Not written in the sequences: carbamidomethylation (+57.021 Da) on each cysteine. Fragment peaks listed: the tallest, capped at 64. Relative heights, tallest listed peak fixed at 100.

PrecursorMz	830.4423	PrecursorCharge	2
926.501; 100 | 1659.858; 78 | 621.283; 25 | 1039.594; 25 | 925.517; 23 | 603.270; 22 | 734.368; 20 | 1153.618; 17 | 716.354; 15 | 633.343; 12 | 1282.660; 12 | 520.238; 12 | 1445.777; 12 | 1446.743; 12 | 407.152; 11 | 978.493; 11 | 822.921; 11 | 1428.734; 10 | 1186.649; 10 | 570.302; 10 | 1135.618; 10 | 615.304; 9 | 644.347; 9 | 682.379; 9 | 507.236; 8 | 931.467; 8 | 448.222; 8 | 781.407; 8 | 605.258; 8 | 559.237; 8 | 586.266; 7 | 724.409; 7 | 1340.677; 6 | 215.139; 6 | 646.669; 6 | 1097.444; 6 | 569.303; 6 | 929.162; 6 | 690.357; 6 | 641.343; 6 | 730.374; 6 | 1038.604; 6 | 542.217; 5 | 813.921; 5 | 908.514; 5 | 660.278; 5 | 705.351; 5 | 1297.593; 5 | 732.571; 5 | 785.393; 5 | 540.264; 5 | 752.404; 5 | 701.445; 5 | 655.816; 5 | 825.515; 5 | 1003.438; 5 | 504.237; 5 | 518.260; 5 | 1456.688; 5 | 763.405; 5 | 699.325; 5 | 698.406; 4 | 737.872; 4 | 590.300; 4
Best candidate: TIYENLPFLN[Deamidated]GIHK 80% or none of these 20%
Precursor neutral mass: 1658.870 Da
Interpreted peaks:
926.501; 100 = y8 | 1659.858; 78 = precursor | 621.283; 25 = b5 | 1039.594; 25 = y9 | 925.517; 23 = ? | 603.270; 22 = b5-H2O | 734.368; 20 = b6 | 1153.618; 17 = y10 | 716.354; 15 = b6-H2O | 633.343; 12 = ? | 1282.660; 12 = y11 | 520.238; 12 = internal-IYEN | 1445.777; 12 = ? | 1446.743; 12 = ? | 407.152; 11 = internal-YEN | 978.493; 11 = b8 | 822.921; 11 = ? | 1428.734; 10 = y12-NH3 | 1186.649; 10 = ? | 570.302; 10 = ? | 1135.618; 10 = ? | 615.304; 9 = ? | 644.347; 9 = ? | 682.379; 9 = y6 | 507.236; 8 = b4 | 931.467; 8 = ? | 448.222; 8 = ? | 781.407; 8 = ? | 605.258; 8 = ? | 559.237; 8 = ? | 586.266; 7 = ? | 724.409; 7 = ? | 1340.677; 6 = ? | 215.139; 6 = b2 | 646.669; 6 = ? | 1097.444; 6 = ? | 569.303; 6 = y5 | 929.162; 6 = ? | 690.357; 6 = ? | 641.343; 6 = ? | 730.374; 6 = ? | 1038.604; 6 = ? | 542.217; 5 = ? | 813.921; 5 = ? | 908.514; 5 = ? | 660.278; 5 = ? | 705.351; 5 = ? | 1297.593; 5 = ? | 732.571; 5 = ? | 785.393; 5 = ? | 540.264; 5 = ? | 752.404; 5 = ? | 701.445; 5 = ? | 655.816; 5 = ? | 825.515; 5 = ? | 1003.438; 5 = ? | 504.237; 5 = ? | 518.260; 5 = ? | 1456.688; 5 = ? | 763.405; 5 = ? | 699.325; 5 = ? | 698.406; 4 = ? | 737.872; 4 = ? | 590.300; 4 = ?

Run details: Proteins were subjected to digestion with trypsin. Measurements were performed with timsTOF Pro as the instrument.